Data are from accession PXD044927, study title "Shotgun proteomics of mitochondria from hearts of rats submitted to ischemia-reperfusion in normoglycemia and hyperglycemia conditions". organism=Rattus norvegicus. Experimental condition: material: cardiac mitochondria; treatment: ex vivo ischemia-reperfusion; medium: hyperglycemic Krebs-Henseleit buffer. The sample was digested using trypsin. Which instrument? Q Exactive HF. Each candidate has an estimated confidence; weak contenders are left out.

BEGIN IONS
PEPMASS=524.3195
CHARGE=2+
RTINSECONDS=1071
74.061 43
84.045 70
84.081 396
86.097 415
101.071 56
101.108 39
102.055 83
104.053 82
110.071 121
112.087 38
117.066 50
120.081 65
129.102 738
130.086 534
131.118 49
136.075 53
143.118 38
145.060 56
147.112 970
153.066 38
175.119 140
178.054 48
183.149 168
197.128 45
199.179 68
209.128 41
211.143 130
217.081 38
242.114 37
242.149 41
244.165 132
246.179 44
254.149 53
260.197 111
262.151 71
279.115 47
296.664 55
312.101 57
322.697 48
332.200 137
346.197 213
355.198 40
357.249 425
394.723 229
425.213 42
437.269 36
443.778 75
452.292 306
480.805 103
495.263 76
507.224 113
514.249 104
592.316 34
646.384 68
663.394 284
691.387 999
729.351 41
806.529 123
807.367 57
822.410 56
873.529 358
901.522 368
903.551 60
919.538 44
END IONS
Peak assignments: 147.112: y1 +K, 260.197: y2 +L, 357.249: y3 +P, 806.529: y7, 452.292: y8^2 +P, 480.805: y9^2 +G, 145.060: b2 +SG, 242.114: b3 +P, 495.263: b5 +PR, 592.316: b6 +P, 296.664: b6^2, 691.387: b7 +V, 346.197: b7^2, 394.723: b8^2 +P, 901.522: b9 +L, 129.102: y1-H2O, 130.086: y1-NH3, 443.778: y8-NH3^2, 117.066: a2, 663.394: a7, 873.529: a9, 183.149: PL-CO internal, 197.128: PV internal, 211.143: PL internal, 84.081: K-NH3 immonium, 86.097: L/I immonium, 101.108: K immonium, 112.087: R-NH3 immonium
Assignment: SGPPRPVPLK
Posterior probability: 99%
Modifications: none; Calculated monoisotopic mass: 1046.6237 Da; Share of listed intensity explained: 76%; Cleavages seen: 8 of 9; Neutral mass: 1046.624 Da; Residues whose order the peaks leave open: P4-R5